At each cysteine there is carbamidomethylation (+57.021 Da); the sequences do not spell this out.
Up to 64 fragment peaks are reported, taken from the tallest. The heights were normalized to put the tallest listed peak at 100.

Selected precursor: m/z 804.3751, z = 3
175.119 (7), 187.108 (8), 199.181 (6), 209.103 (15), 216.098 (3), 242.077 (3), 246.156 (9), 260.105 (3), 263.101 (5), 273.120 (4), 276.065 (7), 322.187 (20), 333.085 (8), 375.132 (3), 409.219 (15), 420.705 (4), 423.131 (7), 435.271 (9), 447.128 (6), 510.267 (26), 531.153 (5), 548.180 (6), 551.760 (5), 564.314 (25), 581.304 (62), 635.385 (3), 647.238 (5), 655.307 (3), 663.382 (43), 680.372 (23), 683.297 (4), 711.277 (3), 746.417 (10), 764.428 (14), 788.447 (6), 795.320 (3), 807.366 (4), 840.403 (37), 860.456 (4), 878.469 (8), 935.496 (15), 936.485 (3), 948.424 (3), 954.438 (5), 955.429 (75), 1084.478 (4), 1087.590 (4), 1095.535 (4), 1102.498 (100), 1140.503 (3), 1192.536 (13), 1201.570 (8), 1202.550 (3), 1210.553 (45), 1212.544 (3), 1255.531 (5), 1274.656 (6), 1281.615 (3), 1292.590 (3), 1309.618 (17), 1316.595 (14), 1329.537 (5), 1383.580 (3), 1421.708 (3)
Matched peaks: 175.119 = y1; 209.103 = b2; 216.098 = internal TN; 246.156 = y2; 260.105 = internal CV; 263.101 = internal FD; 273.120 = internal TNG; 276.065 = internal CD; 322.187 = b3; 333.085 = internal GCD; 375.132 = internal CDV; 409.219 = y3; 420.705 = y7(2+); 423.131 = internal FDC; 435.271 = b4; 447.128 = internal NGCD; 510.267 = y4; 564.314 = b5; 581.304 = y5; 635.385 = a6; 655.307 = b12(2+); 663.382 = b6; 680.372 = y6; 746.417 = b7-H2O; 764.428 = b7; 840.403 = y7; 860.456 = b8-H2O; 878.469 = b8; 935.496 = b9; 955.429 = y8; 1102.498 = y9; 1192.536 = b11-H2O; 1201.570 = y10; 1210.553 = b11; 1292.590 = b12-NH3; 1309.618 = b12; 1316.595 = y11
Likeliest peptide: AHILEVTNGCDVFDCVATYAR
Match probability: 0.99
Modified residues: only the fixed ones | Calculated mass: 2410.1046 Da | Error: -0.5 ppm | Backbone bonds with an ion: 19 of 20 | Measured neutral mass: 2410.103 Da

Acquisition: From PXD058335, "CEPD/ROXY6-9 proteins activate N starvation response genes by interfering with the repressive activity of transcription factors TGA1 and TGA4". In terms of species, the sample is from Arabidopsis thaliana. Sample conditions: strain: Col-0; material: root; treatment: biotin 150 µM, 1 h; extract: streptavidin pull-down of biotinylated proteins. Digested with trypsin. The spectra were recorded on Q Exactive HF. The software merged each recognised isotope cluster into one peak at charge 1.